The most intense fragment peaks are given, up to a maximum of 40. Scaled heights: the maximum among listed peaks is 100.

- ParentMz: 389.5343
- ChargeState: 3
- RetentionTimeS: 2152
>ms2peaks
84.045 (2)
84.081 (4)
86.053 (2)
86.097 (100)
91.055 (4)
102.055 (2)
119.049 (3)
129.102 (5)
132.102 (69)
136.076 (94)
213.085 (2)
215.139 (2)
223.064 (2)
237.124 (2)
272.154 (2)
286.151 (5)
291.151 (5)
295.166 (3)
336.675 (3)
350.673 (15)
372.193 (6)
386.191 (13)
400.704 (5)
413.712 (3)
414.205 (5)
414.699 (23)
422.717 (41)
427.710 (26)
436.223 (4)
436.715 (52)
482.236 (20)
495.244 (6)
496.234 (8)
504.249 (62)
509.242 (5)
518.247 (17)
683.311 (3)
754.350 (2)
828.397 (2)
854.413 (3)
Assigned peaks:
132.102 y(1)+
295.166 y(2)+
286.151 b(2)+
350.673 b(5)++
386.191 b(6)++
436.715 b(7)++
518.247 b(8)++
683.311 b(5)-NH3+
754.350 b(6)-NH3+
854.413 b(7)-H2O+
427.710 b(7)-H2O++
509.242 b(8)-H2O++
84.045 imm(E-H2O)
86.097 imm(L/I)
102.055 imm(E)
136.076 imm(Y)
Candidate: REREEATYL
Confidence in the match: firm
PTMs: none
Chemical formula: C49H79N15O18
Calculated mass: 1165.5728 Da
Backbone bonds with an ion: 5 of 8
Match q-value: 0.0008
Observed mass: 1165.581 Da
Order not fixed by the main ion series: R1-E2, R3-E5

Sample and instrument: The material is from Homo sapiens. The study examines how knocking out single genes of the HLA class I antigen processing and presentation machinery (B2M, TAP1, TAP2, TAPBP, IRF2, PDIA3, ERAP1, GANAB, SPPL3, CANX, CALR) in isogenic HAP1 cells changes the presented immunopeptidome compared with wild type cells. Three biological replicates per clone were immunoprecipitated for HLA-I peptides and measured by DDA and DIA, alongside shotgun proteomics. Experimental condition: strain: HAP1; material: cultured cells; extract: HLA class I immunopeptides (W6/32 immunoprecipitation). Prep note: protease digestion skipped. The fragmentation method was HCD, and the measurements were made on Q Exactive HF.